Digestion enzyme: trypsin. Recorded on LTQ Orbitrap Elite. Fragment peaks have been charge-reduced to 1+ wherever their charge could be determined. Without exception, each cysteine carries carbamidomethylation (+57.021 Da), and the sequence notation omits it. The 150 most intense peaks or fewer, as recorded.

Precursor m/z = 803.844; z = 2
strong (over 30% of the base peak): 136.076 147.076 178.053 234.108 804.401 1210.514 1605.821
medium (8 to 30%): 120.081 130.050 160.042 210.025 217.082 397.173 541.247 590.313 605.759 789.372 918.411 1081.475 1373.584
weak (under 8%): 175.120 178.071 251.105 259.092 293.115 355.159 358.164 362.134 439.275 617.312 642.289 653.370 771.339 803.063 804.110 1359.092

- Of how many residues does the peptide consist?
  13 residues.

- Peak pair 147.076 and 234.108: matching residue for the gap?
  Delta = 87.032; match: serine (S) (residue mass 87.032).

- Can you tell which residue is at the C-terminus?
  Q, glutamine.

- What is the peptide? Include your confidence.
  FAQHGTFEYEYSQ - confident

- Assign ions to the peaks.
    120.08 imm. F
  130.05 y1-NH3
  136.08 imm. Y
  147.08 y1
  217.08 y2-NH3
  234.11 y2
  251.11 internal YS
  293.12 internal EY
  397.17 y3
  541.25 b5
  605.76 b10++
  789.37 b7
  918.41 b8
  1081.48 b9
  1210.51 b10
  1373.58 b11

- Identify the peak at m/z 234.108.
  m/z 234.108 is identified as y2, representing the last 2 residues (SQ), charge 1+.

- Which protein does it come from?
  Splicing factor, proline- and glutamine-rich (SFPQ, P23246), residues 480 to 492.

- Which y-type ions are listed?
  y1, y2 and y3.